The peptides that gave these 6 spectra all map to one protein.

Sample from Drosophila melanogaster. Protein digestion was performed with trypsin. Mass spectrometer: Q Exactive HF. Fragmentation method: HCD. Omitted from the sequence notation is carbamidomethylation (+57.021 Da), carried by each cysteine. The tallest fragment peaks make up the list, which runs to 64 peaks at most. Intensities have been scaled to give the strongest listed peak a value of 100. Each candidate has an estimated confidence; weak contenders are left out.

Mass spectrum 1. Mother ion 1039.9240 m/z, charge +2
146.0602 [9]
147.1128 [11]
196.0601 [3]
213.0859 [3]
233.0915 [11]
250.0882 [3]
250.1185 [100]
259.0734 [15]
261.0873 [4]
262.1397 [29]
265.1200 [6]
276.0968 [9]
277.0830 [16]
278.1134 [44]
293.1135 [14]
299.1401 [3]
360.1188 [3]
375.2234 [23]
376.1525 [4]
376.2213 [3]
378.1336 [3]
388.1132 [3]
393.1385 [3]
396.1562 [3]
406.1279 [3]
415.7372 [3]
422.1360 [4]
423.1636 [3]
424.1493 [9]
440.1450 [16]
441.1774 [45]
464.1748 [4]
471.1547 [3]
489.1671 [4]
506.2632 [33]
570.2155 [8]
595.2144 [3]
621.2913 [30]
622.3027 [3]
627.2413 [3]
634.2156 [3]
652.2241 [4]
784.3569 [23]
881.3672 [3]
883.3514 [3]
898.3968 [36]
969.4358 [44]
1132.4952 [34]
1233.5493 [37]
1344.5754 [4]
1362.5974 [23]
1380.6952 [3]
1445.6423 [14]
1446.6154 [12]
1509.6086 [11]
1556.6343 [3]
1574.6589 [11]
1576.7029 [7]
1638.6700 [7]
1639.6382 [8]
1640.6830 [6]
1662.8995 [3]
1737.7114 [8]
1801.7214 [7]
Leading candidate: NYYEM(+15.99)ETYANYDMLDK 99%
Peak identities:
250.1185  a2+
441.1774  b3+
969.4358  y8+
278.1134  b2+
1233.5493  y10+
898.3968  y7+
1132.4952  y9+
506.2632  y4+
621.2913  y5+
262.1397  y2+
375.2234  y3+
1362.5974  y11+
784.3569  y6+
440.1450  int YEM(+15.99)
277.0830  int EM(+15.99)
259.0734  int EM(+15.99)-H2O
293.1135  int YE
1574.6589  y13-CH4SO+
1509.6086  y12+
147.1128  y1+
424.1493  b3-NH3+
570.2155  b4+
1801.7214  y14+
1638.6700  y13+
265.1200  int TY
1344.5754  y11-H2O+
464.1748  int ANYD
422.1360  int YEM(+15.99)-H2O
261.0873  b2-NH3+
881.3672  y7-NH3+
423.1636  b3-H2O+
378.1336  int M(+15.99)ET
393.1385  int NYD
406.1279  int EM(+15.99)E
883.3514  b7-CH4SO+

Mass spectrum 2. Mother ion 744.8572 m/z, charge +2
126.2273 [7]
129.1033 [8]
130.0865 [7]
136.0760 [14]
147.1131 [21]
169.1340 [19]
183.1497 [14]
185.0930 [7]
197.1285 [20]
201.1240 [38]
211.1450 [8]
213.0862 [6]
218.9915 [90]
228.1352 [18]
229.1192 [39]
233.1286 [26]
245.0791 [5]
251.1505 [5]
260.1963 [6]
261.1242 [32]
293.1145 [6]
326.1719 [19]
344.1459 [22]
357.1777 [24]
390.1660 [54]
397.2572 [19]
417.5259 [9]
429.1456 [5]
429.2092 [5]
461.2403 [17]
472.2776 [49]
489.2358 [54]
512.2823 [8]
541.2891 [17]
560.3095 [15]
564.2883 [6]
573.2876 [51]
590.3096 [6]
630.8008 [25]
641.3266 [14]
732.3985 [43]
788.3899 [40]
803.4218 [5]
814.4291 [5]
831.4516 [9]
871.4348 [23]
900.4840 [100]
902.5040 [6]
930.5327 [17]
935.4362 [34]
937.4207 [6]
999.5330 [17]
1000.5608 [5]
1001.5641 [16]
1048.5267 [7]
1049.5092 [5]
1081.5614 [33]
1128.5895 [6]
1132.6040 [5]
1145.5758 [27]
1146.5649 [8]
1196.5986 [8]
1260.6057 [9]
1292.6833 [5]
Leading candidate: VEDPLM(+15.99)FEDHIK 99%
Peak identities:
573.2876  y9++
788.3899  y6+
229.1192  b2+
201.1240  a2+
935.4362  y7+
1145.5758  y9+
630.8008  y10++
871.4348  y7-CH4SO+
344.1459  b3+
147.1131  y1+
397.2572  y3+
326.1719  int DPL
541.2891  y9-CH4SO++
641.3266  y5+
1260.6057  y10+
512.2823  y4+
1196.5986  y10-CH4SO+
129.1033  y1-H2O+
1048.5267  y8+
130.0865  y1-NH3+
260.1963  y2+
564.2883  y9-H2O++
Probably co-isolated: VPYEVPAPYPVEK (2+, m/z 744.39): b2+ 197.1285, y4+ 472.2776, b4+ 489.2358, y6+ 732.3985, y8+ 900.4840, y10+ 1128.5895

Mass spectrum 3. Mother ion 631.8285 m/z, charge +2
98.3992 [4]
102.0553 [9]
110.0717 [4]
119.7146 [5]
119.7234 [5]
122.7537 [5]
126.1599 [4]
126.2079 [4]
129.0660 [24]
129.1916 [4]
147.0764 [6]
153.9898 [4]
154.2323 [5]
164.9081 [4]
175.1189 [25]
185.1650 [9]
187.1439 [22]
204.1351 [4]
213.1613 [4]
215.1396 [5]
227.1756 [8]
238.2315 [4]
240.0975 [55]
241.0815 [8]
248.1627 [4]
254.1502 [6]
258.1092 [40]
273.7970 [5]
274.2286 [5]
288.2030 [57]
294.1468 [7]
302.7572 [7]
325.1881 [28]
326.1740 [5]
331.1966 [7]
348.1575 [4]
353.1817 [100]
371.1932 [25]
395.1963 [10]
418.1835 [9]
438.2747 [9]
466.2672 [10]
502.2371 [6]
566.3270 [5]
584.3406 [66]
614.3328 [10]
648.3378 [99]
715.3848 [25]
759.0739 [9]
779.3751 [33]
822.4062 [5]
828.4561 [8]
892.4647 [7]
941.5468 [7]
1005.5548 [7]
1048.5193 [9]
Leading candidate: EQLLMPGVTM(+15.99)K 99%
Peak identities:
353.1817  b3-H2O+
648.3378  y6+
584.3406  y6-CH4SO+
240.0975  b2-H2O+
258.1092  b2+
779.3751  y7+
371.1932  b3+
715.3848  y7-CH4SO+
466.2672  b4-H2O+
395.1963  y3+
102.0553  a1+
241.0815  b2-NH3+
227.1756  int LL
892.4647  y8+
941.5468  y9-CH4SO+
294.1468  y2+
1005.5548  y9+
331.1966  y3-CH4SO+
254.1502  int PGV
502.2371  int PGVTM(+15.99)
348.1575  int VTM(+15.99)

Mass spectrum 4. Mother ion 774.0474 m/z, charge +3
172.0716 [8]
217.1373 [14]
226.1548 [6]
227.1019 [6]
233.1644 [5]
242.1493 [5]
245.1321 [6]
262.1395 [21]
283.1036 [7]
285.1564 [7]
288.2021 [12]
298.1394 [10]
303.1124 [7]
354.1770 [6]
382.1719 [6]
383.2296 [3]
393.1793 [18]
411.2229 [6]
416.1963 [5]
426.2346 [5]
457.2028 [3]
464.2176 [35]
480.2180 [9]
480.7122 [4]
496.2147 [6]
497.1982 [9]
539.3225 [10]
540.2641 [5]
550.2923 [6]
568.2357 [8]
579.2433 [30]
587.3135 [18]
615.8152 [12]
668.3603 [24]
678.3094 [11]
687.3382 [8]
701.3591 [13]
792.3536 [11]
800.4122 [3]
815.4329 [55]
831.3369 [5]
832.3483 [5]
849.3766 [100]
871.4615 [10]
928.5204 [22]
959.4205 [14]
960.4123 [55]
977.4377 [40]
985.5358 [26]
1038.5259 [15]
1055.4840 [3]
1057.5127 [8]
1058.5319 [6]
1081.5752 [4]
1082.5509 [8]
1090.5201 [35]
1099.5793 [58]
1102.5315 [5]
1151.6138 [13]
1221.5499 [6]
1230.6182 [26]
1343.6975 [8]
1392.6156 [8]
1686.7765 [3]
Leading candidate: KPEAIEFIGNMLQGNVDAMDK 99%
Peak identities:
849.3766  y8+
1099.5793  b10+
960.4123  y9-NH3+
815.4329  b7+
977.4377  y9+
1090.5201  y10+
464.2176  y4+
579.2433  y5+
985.5358  b9+
1230.6182  b11+
668.3603  b6+
928.5204  b8+
262.1395  y2+
393.1793  y3+
959.4205  y9-H2O+
615.8152  b11++
678.3094  y6+
792.3536  y7+
539.3225  b5+
298.1394  int PEA
480.2180  y9-H2O++
172.0716  int GN
1392.6156  y13+
1343.6975  b12+
1082.5509  b10-NH3+
687.3382  int PEAIEF
285.1564  int IGN
303.1124  int GNM
411.2229  int PEAI
1221.5499  y11+
226.1548  b2+
550.2923  b10++
227.1019  int PE
242.1493  int LQ
416.1963  int IGNM
832.3483  y8-NH3+
540.2641  int PEAIE
426.2346  b4+
1081.5752  b10-H2O+
480.7122  y9-NH3++
Probably co-isolated: MLLELTHEAIIDAGLNPSDLR (3+, m/z 774.41): b2+ 245.1321, y2+ 288.2021, y5+ 587.3135, y6+ 701.3591, y8+ 871.4615, b9+ 1038.5259, b10+ 1151.6138

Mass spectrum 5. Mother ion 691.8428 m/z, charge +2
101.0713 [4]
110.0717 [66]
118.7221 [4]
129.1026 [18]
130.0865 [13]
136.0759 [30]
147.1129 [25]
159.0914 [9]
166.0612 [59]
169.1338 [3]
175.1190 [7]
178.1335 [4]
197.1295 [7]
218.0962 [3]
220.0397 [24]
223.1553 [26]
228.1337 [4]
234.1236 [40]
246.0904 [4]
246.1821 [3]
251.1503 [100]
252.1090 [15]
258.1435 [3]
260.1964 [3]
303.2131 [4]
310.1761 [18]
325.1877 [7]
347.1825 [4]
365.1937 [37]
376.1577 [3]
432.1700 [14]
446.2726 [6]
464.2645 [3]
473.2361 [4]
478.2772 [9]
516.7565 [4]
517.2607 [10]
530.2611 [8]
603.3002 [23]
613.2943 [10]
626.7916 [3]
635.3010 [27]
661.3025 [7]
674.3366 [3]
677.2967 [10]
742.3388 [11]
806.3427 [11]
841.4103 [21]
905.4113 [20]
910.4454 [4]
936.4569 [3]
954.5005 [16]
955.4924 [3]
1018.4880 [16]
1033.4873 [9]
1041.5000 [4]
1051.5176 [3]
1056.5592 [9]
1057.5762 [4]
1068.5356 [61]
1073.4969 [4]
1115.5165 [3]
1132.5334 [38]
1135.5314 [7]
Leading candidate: IHNIVEM(+15.99)GYYK 99%
Peak identities:
251.1503  b2+
110.0717  Imm-H
1068.5356  y9-CH4SO+
1132.5334  y9+
365.1937  b3+
136.0759  Imm-Y
635.3010  y10++
223.1553  a2+
147.1129  y1+
603.3002  y10-CH4SO++
841.4103  y7-CH4SO+
905.4113  y7+
129.1026  y1-H2O+
310.1761  y2+
1018.4880  y8+
252.1090  int HN
130.0865  y1-NH3+
806.3427  y6+
742.3388  y6-CH4SO+
677.2967  y5+
613.2943  y5-CH4SO+
478.2772  b4+
530.2611  y4+
347.1825  b3-H2O+
228.1337  int NI
910.4454  b8+
473.2361  y3+
464.2645  int HNIV
1115.5165  y9-NH3+
626.7916  y10-NH3++

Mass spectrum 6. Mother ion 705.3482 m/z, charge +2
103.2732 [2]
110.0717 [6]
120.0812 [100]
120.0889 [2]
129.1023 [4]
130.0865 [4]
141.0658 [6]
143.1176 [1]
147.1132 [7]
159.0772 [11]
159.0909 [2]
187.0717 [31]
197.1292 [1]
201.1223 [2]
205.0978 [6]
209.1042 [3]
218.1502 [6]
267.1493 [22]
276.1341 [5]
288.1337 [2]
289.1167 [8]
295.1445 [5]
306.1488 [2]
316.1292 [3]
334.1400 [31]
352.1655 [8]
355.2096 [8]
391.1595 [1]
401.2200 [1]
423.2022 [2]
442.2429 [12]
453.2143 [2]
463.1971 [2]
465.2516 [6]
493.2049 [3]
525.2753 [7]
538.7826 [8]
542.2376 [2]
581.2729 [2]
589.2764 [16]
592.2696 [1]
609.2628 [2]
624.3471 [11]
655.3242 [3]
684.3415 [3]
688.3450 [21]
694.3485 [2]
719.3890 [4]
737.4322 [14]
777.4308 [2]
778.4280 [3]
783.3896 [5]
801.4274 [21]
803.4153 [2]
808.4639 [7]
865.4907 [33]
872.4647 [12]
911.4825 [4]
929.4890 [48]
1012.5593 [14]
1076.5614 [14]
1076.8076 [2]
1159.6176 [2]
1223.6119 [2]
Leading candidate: GEFFGALVM(+15.99)SHAK 99%
Peak identities:
120.0812  Imm-F
929.4890  y9+
865.4907  y9-CH4SO+
187.0717  b2+
334.1400  b3+
267.1493  int FF-CO
688.3450  y6+
801.4274  y7+
589.2764  y5+
1076.5614  y10+
1012.5593  y10-CH4SO+
737.4322  y7-CH4SO+
872.4647  y8+
442.2429  y4+
159.0772  a2+
624.3471  y6-CH4SO+
355.2096  y3+
352.1655  int FFG
538.7826  y10++
808.4639  y8-CH4SO+
525.2753  y5-CH4SO+
147.1132  y1+
110.0717  Imm-H
218.1502  y2+
465.2516  y9++
205.0978  int FG
276.1341  int FGA
295.1445  int FF
129.1023  y1-H2O+
130.0865  y1-NH3+
911.4825  y9-H2O+
209.1042  int HA
316.1292  b3-H2O+
201.1223  y2-NH3+
423.2022  int FFGA
581.2729  a6+
609.2628  b6+
463.1971  b4-H2O+
306.1488  a3+
803.4153  b8-H2O+
401.2200  y7++

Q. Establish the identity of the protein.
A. Larval serum protein 1 beta chain (Lsp1beta, P11996).

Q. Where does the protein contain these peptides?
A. VEDPLMFEDHIK (46-57), GEFFGALVMSHAK (92-104), NYYEMETYANYDMLDK (380-395), IHNIVEMGYYK (403-413), KPEAIEFIGNMLQGNVDAMDK (424-444), EQLLMPGVTMK (509-519).

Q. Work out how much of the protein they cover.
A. Out of 789 residues, 84; that is 11%.